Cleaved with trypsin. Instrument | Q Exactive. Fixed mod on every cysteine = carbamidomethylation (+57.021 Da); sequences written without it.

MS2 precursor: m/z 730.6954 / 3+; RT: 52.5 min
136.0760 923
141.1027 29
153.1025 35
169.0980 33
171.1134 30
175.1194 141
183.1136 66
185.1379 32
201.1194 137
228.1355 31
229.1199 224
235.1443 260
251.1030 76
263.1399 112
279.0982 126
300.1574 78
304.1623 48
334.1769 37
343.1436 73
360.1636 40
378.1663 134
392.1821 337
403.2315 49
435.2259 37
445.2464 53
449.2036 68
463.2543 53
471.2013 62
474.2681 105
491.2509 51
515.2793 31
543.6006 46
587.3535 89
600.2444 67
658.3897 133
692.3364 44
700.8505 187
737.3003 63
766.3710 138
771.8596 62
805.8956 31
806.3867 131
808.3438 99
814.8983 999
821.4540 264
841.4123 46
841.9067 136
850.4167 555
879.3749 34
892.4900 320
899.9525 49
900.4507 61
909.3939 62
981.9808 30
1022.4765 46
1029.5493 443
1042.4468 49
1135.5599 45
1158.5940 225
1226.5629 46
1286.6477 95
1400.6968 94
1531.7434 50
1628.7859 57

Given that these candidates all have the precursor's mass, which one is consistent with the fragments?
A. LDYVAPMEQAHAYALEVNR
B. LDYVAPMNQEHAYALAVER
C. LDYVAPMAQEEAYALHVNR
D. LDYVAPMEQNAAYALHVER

The answer is B.

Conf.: 0.99
Assigned peaks: y1 = 175.1194, y2 = 304.1623, y3 = 403.2315, y4 = 474.2681, y5 = 587.3535, y6 = 658.3897, y7 = 821.4540, y8 = 892.4900, y9 = 1029.5493, y9²⁺ = 515.2793, y10 = 1158.5940, y11 = 1286.6477, y12 = 1400.6968, y12²⁺ = 700.8505, y13 = 1531.7434, y13²⁺ = 766.3710, y14 = 1628.7859, y14²⁺ = 814.8983, y15²⁺ = 850.4167, y16²⁺ = 899.9525, b2 = 229.1199, b3 = 392.1821, b4 = 491.2509, y12-NH3²⁺ = 692.3364, y14-H2O²⁺ = 805.8956, y14-NH3²⁺ = 806.3867, y15-H2O²⁺ = 841.4123, y15-NH3²⁺ = 841.9067, a4 = 463.2543, internal-AP-CO = 141.1027, internal-AP = 169.0980, internal-VA = 171.1134, internal-YV-CO = 235.1443, internal-DY-CO = 251.1030, internal-YV = 263.1399, internal-DY = 279.0982, internal-AVE = 300.1574, internal-YVA = 334.1769, internal-PMN = 343.1436, internal-DYV = 378.1663, internal-DYVA = 449.2036, internal-PMNQ = 471.2013, internal-PMNQE = 600.2444, internal-PMNQEH = 737.3003, Y immonium = 136.0760, y16²⁺+i = 900.4507
Another precursor seems to contribute: VGAVLLGDDAQEFK/2 at m/z 731.38, with b3 = 228.1355, y8 = 909.3939, y9 = 1022.4765, y10 = 1135.5599